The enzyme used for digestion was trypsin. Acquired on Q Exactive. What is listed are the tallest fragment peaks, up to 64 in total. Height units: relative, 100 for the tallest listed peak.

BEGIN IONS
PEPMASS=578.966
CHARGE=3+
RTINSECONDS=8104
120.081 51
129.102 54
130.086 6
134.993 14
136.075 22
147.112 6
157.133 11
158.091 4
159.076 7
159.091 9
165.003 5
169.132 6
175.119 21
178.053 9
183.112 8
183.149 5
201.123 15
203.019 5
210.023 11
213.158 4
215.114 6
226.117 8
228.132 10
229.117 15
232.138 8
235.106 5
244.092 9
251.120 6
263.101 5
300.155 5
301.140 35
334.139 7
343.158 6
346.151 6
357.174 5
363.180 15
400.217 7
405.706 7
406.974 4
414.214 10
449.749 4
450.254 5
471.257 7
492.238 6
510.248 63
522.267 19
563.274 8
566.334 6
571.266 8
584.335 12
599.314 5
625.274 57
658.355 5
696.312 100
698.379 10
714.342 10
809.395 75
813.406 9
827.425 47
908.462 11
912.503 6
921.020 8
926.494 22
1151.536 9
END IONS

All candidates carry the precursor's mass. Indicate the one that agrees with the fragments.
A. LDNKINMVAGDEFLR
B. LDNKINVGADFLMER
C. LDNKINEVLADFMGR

C - LDNKINEVLADFMGR. Matched b and y ions by option: 7 for A, 7 for B and 17 for C.

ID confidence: confident
Labelled peaks:
imm. F: 120.081
y1-NH3: 158.091
y1: 175.119
a2: 201.123
int. VL: 213.158
y2-NH3: 215.114
int. IN: 228.132
b2: 229.117
y2: 232.138
int. DF-CO: 235.106
int. NE: 244.092
int. DF: 263.101
int. LAD: 300.155
int. ADF: 334.139
b3: 343.158
y3-NH3: 346.151
int. INE: 357.174
y3: 363.180
b7-NH3(2+): 405.706
b7(2+): 414.214
b4: 471.257
y4-H2O: 492.238
y4: 510.248
b5-H2O: 566.334
b5: 584.335
y5: 625.274
y6: 696.312
b6: 698.379
y7: 809.395
b7: 827.425
y8: 908.462
b8: 926.494
y10: 1151.536